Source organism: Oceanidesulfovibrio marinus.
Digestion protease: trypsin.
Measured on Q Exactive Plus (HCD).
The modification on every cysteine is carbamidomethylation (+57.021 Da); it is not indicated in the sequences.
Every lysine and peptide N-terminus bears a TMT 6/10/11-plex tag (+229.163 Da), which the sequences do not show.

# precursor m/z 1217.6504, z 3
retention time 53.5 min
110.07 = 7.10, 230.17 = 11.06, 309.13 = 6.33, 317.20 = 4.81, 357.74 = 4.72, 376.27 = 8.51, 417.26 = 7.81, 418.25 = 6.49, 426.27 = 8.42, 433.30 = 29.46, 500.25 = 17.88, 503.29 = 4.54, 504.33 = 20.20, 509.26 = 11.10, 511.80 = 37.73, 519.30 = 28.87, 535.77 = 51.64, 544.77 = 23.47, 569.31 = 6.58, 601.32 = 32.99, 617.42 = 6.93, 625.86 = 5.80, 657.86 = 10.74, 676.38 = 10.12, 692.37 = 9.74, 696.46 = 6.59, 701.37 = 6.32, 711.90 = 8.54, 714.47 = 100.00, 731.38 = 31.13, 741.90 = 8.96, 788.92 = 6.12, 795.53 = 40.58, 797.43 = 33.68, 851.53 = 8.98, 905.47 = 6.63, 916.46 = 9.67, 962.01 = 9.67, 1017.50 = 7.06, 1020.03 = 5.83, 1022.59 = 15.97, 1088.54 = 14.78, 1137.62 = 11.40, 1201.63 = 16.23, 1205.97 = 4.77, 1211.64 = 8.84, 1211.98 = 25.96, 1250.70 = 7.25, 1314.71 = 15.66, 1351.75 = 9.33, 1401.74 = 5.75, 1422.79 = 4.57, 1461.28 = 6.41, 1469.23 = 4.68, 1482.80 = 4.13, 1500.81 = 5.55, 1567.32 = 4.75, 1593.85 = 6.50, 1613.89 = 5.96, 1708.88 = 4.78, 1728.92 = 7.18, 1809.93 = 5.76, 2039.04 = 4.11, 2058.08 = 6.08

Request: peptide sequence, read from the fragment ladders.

The precursor at m/z 1217.6504 with charge 3+ has a neutral mass of 3649.929 Da.

The y ladder begins at 19.018 (water plus a proton) and is read from the C-terminus:
y1 376.27: +357.25 = K(+229.16)
y2 433.30: +57.03 = G
y3 504.33: +71.03 = A
y4 617.42: +113.09 = L/I
y5 714.47: +97.05 = P
y6 851.53: +137.06 = H
y8 1022.59: +171.06 = maybe G + N; order not shown
y9 1137.62: +115.03 = D
y10 1250.70: +113.08 = L/I
y11 1351.75: +101.05 = T
y12 1422.79: +71.04 = A
y14 1593.85: +171.06 = maybe G + N; order not shown
y15 1708.88: +115.03 = D
y16 1809.93: +101.05 = T
MH+ exceeds the last y ion by 1841.01, corresponding to unidentified residues

The b series goes from the N-terminus, and its starting value is a proton (1.007):
b1 317.20: +316.19 = S with the terminal +229.16
b2 418.25: +101.05 = T
b3 519.30: +101.05 = T
b5 731.38: +212.08 = maybe D + P; order not shown
b7 916.46: +185.08 = maybe A + N, or G + Q; order not shown
b8 1017.50: +101.04 = T
b9 1088.54: +71.04 = A
b10 1201.63: +113.09 = L/I
b11 1314.71: +113.08 = L/I
b12 1401.74: +87.03 = S
b13 1500.81: +99.07 = V
b14 1613.89: +113.08 = L/I
b15 1728.92: +115.03 = D
b ion 2058.08: +329.16 = unidentified residues

The complement of y 1809.93 lies 113.09 from b 1728.92: L/I

Partial sequence: STT<gap 212.08><gap 185.08>TALLSVLDLTD<gap 171.06>ATLD<gap 171.06>HPLAGK. Mass does not tell L from I, so L stands for either.

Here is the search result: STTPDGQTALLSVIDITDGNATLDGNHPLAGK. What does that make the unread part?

Gap 212.08 -> PD (212.080)
Gap 185.08 -> GQ (185.080)
Gap 171.06 -> GN (171.064)
Gap 171.06 -> GN (171.064)
Calculated mass 3649.920 Da; observed 3649.929 Da.

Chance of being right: 0.99
Fragment ions:
110.07 → immonium H
230.17 → whole tag
309.13 → int GNH
317.20 → b1
357.74 → y5^2
376.27 → y1
418.25 → b2
426.27 → y6^2
433.30 → y2
503.29 → y8-17^2
504.33 → y3
511.80 → y8^2
519.30 → b3
569.31 → y9^2
617.42 → y4
625.86 → y10^2
676.38 → y11^2
711.90 → y12^2
714.47 → y5
731.38 → b5
788.92 → y14-17^2
797.43 → y14^2
851.53 → y6
905.47 → y16^2
916.46 → b7
962.01 → y17^2
1017.50 → b8
1022.59 → y8
1088.54 → b9
1137.62 → y9
1201.63 → b10
1211.64 → prec-18^3
1211.98 → prec-17^3
1250.70 → y10
1314.71 → b11
1351.75 → y11
1401.74 → b12
1422.79 → y12
1469.23 → b27^2
1482.80 → b13-18
1500.81 → b13
1593.85 → y14
1613.89 → b14
1708.88 → y15
1728.92 → b15
1809.93 → y16
2058.08 → b18